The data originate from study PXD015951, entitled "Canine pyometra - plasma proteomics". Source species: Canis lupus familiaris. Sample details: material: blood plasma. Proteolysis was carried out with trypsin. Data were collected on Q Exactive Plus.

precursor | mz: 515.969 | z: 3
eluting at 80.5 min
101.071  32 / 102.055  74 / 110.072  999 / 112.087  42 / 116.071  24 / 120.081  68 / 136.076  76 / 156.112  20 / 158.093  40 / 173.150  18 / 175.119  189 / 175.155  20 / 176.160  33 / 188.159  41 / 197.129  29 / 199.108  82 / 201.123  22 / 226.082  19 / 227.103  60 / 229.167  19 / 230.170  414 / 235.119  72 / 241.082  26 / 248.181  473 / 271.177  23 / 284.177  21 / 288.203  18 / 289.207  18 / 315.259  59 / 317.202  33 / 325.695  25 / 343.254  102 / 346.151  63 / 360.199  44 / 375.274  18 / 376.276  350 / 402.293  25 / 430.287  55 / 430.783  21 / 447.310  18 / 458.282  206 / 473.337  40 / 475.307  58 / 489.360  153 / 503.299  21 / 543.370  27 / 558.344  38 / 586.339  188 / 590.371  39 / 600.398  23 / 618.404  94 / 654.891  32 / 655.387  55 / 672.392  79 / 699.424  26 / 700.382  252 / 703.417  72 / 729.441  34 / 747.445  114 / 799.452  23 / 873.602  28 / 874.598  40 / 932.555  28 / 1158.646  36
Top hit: [TMT6plex]-IDQNVEELK[TMT6plex]
Match probability: 0.99
Chemical formula: C62[13C]8H118N14[15N]2O22
Calculated mass: 1544.8816 Da
Matched intensity: 42%
Cleavages seen: 8 of 8
Protein match: Apolipoprotein A-IV (APOA4, E2RE76)
Protein positions: 184-192
Observed mass: 1544.885 Da
Labelled peaks: Imm-Q (101.071) | Imm-E (102.055) | whole tag (230.170) | a1 (315.259) | b1 (343.254) | y1 (376.276) | a2 (430.287) | b2 (458.282) | y2 (489.360) | a3 (558.344) | b3 (586.339) | y3-H2O (600.398) | y3 (618.404) | a4 (672.392) | b4 (700.382) | y4-H2O (729.441) | y4 (747.445) | b5 (799.452)